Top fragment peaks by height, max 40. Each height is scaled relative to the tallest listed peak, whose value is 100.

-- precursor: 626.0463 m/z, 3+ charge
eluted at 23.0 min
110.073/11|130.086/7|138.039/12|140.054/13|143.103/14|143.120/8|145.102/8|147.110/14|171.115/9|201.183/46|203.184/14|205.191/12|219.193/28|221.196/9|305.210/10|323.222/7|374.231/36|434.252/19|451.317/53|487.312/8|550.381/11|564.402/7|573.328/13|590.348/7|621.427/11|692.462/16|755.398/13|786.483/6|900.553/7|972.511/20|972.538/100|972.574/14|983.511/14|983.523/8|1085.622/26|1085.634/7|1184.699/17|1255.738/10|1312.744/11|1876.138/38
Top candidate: (itraq8)-ERPIGDLVAGLK(itraq8)
Estimated confidence: almost certain
PTMs: an iTRAQ 8-plex tag on the N-terminus and an iTRAQ 8-plex tag on K12 | Formula: C70[13C]14H146N22[15N]2O23 | Theoretical neutral mass: 1875.1403 Da | Precursor error: -12.4 ppm | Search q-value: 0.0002 | Order not fixed by the main ion series: P3-D6
Fragment matches:
- intact tag, 305.210
- b1, 434.252
- y1, 451.317
- y2, 564.402
- b2-NH3, 573.328
- b2, 590.348
- y3, 621.427
- y4, 692.462
- b6, 972.538
- b7, 1085.622
- b8, 1184.699
- b9, 1255.738
- b10, 1312.744
- p, 1876.138

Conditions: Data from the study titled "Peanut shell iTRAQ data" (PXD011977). In terms of species, the sample is from Arachis hypogaea. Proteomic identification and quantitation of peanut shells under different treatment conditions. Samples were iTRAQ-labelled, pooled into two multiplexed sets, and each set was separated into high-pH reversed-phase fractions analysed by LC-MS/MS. The sample: run type: fraction series; material: shell; extract: high-pH reversed-phase peptide fraction; itraq channels: mixed treatment conditions. The peptides result from digestion with trypsin. Data acquired on TripleTOF 5600.